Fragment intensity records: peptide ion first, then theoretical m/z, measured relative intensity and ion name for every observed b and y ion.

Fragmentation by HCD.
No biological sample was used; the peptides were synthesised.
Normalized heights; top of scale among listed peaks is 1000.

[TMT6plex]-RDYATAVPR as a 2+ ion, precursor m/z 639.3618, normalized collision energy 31
175.119 1000 = y1 | 272.172 430 = y2 | 371.240 90 = y3 | 386.271 520 = b1 | 442.277 70 = y4 |
454.245 250 = b6^2 | 501.298 510 = b2 | 503.780 560 = b7^2 | 552.306 170 = b8^2 | 777.425 690 = y7 |
892.452 620 = y8 | 907.484 260 = b6 | 1006.552 850 = b7 | 1103.605 450 = b8

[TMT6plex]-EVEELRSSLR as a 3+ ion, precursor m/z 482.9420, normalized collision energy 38
175.119 300 = y1 | 288.203 20 = y2 | 309.688 20 = y5^2 | 359.213 150 = b1 | 366.230 1000 = y6^2 |
375.235 60 = y3 | 430.751 140 = y7^2 | 458.281 180 = b2 | 462.267 250 = y4 | 493.279 60 = b6^2 |
495.272 20 = y8^2 | 536.795 20 = b7^2 | 544.807 110 = y9^2 | 580.311 150 = b8^2 | 587.324 270 = b3 |
636.854 110 = b9^2 | 716.366 280 = b4 | 829.450 20 = b5

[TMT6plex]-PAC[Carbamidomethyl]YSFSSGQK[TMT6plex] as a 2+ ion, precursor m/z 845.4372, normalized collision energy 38
327.223 70 = b1 | 376.276 1000 = y1 | 398.260 790 = b2 | 504.334 240 = y2 | 558.291 760 = b3 |
561.356 570 = y3 | 648.388 450 = y4 | 721.354 370 = b4 | 735.420 560 = y5 | 808.386 430 = b5 |
882.488 290 = y6 | 955.455 230 = b6 | 969.520 350 = y7 | 1042.487 180 = b7 | 1129.519 90 = b8 |
1132.584 140 = y8 | 1186.540 40 = b9 | 1292.614 110 = y9 | 1314.599 80 = b10 | 1363.651 70 = y10

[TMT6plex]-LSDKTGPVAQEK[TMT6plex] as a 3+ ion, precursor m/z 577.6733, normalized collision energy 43
317.192 30 = y3^2 | 376.276 1000 = y1 | 402.245 30 = y5^2 | 450.771 30 = y6^2 | 505.318 840 = y2 |
633.377 600 = y3 | 673.408 120 = b4 | 704.414 860 = y4 | 774.456 110 = b5 | 803.482 210 = y5 |
831.477 270 = b6 | 900.535 80 = y6 | 928.530 30 = b7 | 957.557 40 = y7

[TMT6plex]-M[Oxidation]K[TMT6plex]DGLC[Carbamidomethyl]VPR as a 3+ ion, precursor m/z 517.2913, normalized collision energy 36
175.119 216 = y1 | 272.172 203 = y2 | 371.240 68 = y3 | 425.249 189 = b3^2 | 453.760 81 = b4^2 |
510.302 176 = b5^2 | 531.271 135 = y4 | 587.334 541 = y8^2 | 590.317 392 = b6^2 | 639.851 122 = b7^2 |
644.355 95 = y5 | 688.378 41 = b8^2 | 701.376 1000 = y6 | 816.403 108 = y7

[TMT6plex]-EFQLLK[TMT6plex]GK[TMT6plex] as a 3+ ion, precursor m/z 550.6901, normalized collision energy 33
359.213 570 = b1 | 376.276 120 = y1 | 395.781 250 = y3^2 | 433.297 490 = y2 | 452.323 320 = y4^2 |
506.281 200 = b2 | 508.865 380 = y5^2 | 572.895 350 = y6^2 | 609.387 420 = b6^2 | 634.340 360 = b3 |
637.897 110 = b7^2 | 646.429 1000 = y7^2 | 790.555 160 = y3 | 860.508 70 = b5 | 903.639 70 = y4

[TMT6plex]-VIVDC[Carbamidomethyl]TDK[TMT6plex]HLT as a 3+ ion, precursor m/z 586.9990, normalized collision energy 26
233.150 91 = y2 | 329.239 61 = b1 | 364.237 212 = y4^2 | 370.208 182 = y3 | 421.750 30 = y5^2 |
442.323 91 = b2 | 472.274 30 = y6^2 | 541.391 91 = b3 | 552.289 575 = y7^2 | 656.418 485 = b4 |
695.394 1000 = b8^2 | 715.879 61 = y10^2 | 727.466 30 = y4 | 763.924 364 = b9^2 | 816.449 30 = b5 |
842.493 61 = y5 | 1032.523 151 = b7